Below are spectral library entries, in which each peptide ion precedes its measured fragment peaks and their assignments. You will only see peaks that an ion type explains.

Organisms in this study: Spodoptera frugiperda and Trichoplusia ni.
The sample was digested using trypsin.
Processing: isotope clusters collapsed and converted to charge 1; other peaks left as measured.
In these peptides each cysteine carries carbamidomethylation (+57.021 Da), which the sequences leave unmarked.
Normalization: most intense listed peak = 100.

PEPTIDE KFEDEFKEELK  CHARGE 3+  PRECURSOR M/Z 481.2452
x=120.081 y=74 <imm. F> | x=129.102 y=100 <y(1)-H2O> | x=130.086 y=29 <y(1)-NH3> | x=147.113 y=35 <y(1)> | x=217.082 y=3 <int ED-CO> | x=227.066 y=3 <int ED-H2O> | x=242.186 y=3 <y(2)-H2O> | x=245.077 y=6 <int ED> | x=249.123 y=18 <int FE-CO> | x=259.092 y=7 <int EE> |
x=259.144 y=4 <b(2)-NH3> | x=260.197 y=20 <y(2)> | x=276.171 y=7 <b(2)> | x=277.118 y=9 <int FE> | x=371.228 y=5 <y(3)-H2O> | x=374.119 y=3 <int EDE> | x=389.240 y=3 <y(3)> | x=392.145 y=7 <int FED> | x=405.214 y=5 <b(3)> | x=500.272 y=9 <y(4)-H2O> |
x=503.208 y=4 <b(4)-NH3> | x=518.282 y=14 <y(4)> | x=520.239 y=4 <b(4)> | x=534.255 y=4 <int EFKE> | x=632.257 y=4 <b(5)-NH3> | x=646.377 y=9 <y(5)> | x=649.282 y=4 <b(5)> | x=793.445 y=10 <y(6)> | x=796.350 y=4 <b(6)> | x=904.477 y=4 <y(7)-H2O> |
x=1037.515 y=8 <y(8)> | x=1148.545 y=4 <y(9)-H2O> | x=1166.553 y=3 <y(9)> | x=1313.623 y=6 <y(10)>
Reliability: 99%

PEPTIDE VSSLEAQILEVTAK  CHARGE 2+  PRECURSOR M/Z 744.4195
x=129.102 y=31 <y(1)-H2O> | x=130.086 y=14 <y(1)-NH3> | x=147.113 y=36 <y(1)> | x=159.113 y=32 <a(2)> | x=169.097 y=28 <b(2)-H2O> | x=187.108 y=36 <b(2)> | x=199.180 y=10 <int IL-CO> | x=200.103 y=16 <int AQ> | x=200.139 y=9 <y(2)-H2O> | x=201.124 y=45 <y(2)-NH3> |
x=211.108 y=11 <int EV-H2O> | x=215.139 y=13 <int LE-CO> | x=218.150 y=24 <y(2)> | x=227.176 y=9 <int IL> | x=229.118 y=14 <int EV> | x=243.134 y=36 <int LE> | x=256.130 y=100 <b(3)-H2O> | x=274.141 y=16 <b(3)> | x=311.135 y=15 <int EAQ-H2O> | x=312.156 y=25 <int SLE-H2O> |
x=313.188 y=14 <int AQI> | x=319.198 y=54 <y(3)> | x=329.146 y=16 <int EAQ> | x=330.167 y=15 <int SLE> | x=342.201 y=12 <int LEV> | x=369.214 y=13 <b(4)-H2O> | x=417.199 y=14 <int SSLE> | x=418.267 y=40 <y(4)> | x=547.309 y=40 <y(5)> | x=660.393 y=57 <y(6)> |
x=773.478 y=43 <y(7)> | x=884.508 y=20 <y(8)-NH3> | x=901.534 y=32 <y(8)> | x=972.573 y=71 <y(9)> | x=1101.617 y=54 <y(10)> | x=1214.707 y=10 <y(11)> | x=1301.741 y=9 <y(12)>
Reliability: 99%

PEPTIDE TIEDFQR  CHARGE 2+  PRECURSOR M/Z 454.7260
x=120.081 y=28 <imm. F> | x=158.092 y=8 <y(1)-NH3> | x=175.119 y=35 <y(1)> | x=187.144 y=100 <a(2)> | x=197.128 y=6 <b(2)-H2O> | x=215.139 y=21 <b(2)> | x=286.150 y=5 <y(2)-NH3> | x=450.247 y=25 <y(3)> | x=565.272 y=11 <y(4)> | x=676.305 y=4 <y(5)-H2O> |
x=694.315 y=41 <y(5)>
Reliability: 95%

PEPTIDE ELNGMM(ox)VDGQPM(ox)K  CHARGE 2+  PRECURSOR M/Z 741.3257
x=129.102 y=20 <y(1)-H2O> | x=130.087 y=14 <y(1)-NH3> | x=147.113 y=25 <y(1)> | x=215.139 y=48 <a(2)> | x=225.123 y=15 <b(2)-H2O> | x=243.134 y=11 <b(2)> | x=294.148 y=13 <y(2)> | x=303.112 y=8 <int NGM> | x=327.203 y=40 <y(3)-CH4SO> | x=339.166 y=18 <b(3)-H2O> |
x=373.191 y=7 <y(3)-H2O> | x=391.201 y=100 <y(3)> | x=396.187 y=36 <b(4)-H2O> | x=512.284 y=12 <y(5)-CH4SO> | x=527.226 y=10 <b(5)-H2O> | x=576.282 y=17 <y(5)> | x=627.310 y=17 <y(6)-CH4SO> | x=674.263 y=5 <b(6)-H2O> | x=691.308 y=15 <y(6)> | x=726.380 y=15 <y(7)-CH4SO> |
x=790.377 y=18 <y(7)> | x=873.413 y=19 <y(8)-CH4SO> | x=937.410 y=11 <y(8)> | x=1004.455 y=7 <y(9)-CH4SO> | x=1061.475 y=11 <y(10)-CH4SO>
Reliability: 99%

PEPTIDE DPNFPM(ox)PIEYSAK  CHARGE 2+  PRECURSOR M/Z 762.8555
x=120.081 y=27 <imm. F> | x=129.103 y=32 <y(1)-H2O> | x=130.087 y=15 <y(1)-NH3> | x=136.076 y=23 <imm. Y> | x=147.113 y=25 <y(1)> | x=183.149 y=34 <int PI-CO> | x=185.092 y=35 <a(2)> | x=195.076 y=13 <b(2)-H2O> | x=201.124 y=8 <y(2)-NH3> | x=211.144 y=35 <int PI> |
x=212.103 y=44 <int PN> | x=213.087 y=54 <b(2)> | x=217.099 y=10 <int PM(ox)-CO> | x=218.150 y=13 <y(2)> | x=245.096 y=55 <int PM(ox)> | x=299.135 y=10 <a(3)> | x=305.182 y=18 <y(3)> | x=309.120 y=19 <b(3)-H2O> | x=310.102 y=18 <b(3)-NH3> | x=327.130 y=94 <b(3)> |
x=340.187 y=29 <int PIE> | x=359.172 y=12 <int PNF> | x=446.203 y=29 <a(4)> | x=455.234 y=12 <int PM(ox)PI> | x=457.174 y=8 <b(4)-NH3> | x=468.247 y=29 <y(4)> | x=474.199 y=21 <b(4)> | x=503.252 y=14 <int PIEY> | x=584.277 y=13 <int PM(ox)PIE> | x=597.288 y=23 <y(5)> |
x=807.425 y=96 <y(7)> | x=890.464 y=14 <y(8)-CH4SO> | x=954.463 y=9 <y(8)> | x=987.516 y=100 <y(9)-CH4SO> | x=1051.514 y=59 <y(9)> | x=1134.589 y=16 <y(10)-CH4SO>
Reliability: 99%